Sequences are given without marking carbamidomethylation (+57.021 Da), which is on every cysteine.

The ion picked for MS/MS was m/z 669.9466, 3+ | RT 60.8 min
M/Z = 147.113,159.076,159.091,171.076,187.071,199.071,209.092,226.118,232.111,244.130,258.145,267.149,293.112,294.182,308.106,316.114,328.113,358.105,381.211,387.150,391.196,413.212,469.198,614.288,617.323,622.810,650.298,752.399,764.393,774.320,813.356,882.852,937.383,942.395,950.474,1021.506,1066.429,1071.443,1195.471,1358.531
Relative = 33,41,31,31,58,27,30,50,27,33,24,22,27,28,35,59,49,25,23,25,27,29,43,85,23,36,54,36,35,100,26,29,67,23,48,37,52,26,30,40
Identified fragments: 147.113 (y1), 226.118 (b2-H2O), 244.130 (b2), 258.145 (y2-H2O), 293.112 (int(YE)), 308.106 (int(FC)), 391.196 (b3), 413.212 (y3), 469.198 (y7++), 614.288 (y5), 650.298 (b5), 774.320 (y6), 813.356 (b6), 882.852 (y13++), 937.383 (y7), 942.395 (b7), 1066.429 (y8), 1071.443 (b8), 1195.471 (y9), 1358.531 (y10)
Rank 1: DKFCVYEEYCSNHEK
ID confidence: 0.99
Alternatives: none
PTMs: only the fixed ones; Formula: C86H122N22O30S2; Calculated monoisotopic mass: 2006.8139 Da; Explained intensity: 55%; Cleavages seen: 10 of 14; Taxon: Homo sapiens; Precursor neutral mass: 2006.818 Da; Residues whose order the peaks leave open: D1-K2, C4-V5, S11-N12, H13-E14

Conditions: The biological source of the sample is Homo sapiens. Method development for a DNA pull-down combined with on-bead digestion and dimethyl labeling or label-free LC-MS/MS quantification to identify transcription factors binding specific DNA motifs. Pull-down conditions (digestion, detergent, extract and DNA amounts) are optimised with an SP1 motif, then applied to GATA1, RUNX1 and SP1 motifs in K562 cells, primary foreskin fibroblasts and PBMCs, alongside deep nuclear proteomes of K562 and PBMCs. Enzyme used for proteolysis: trypsin. Acquired with HCD fragmentation.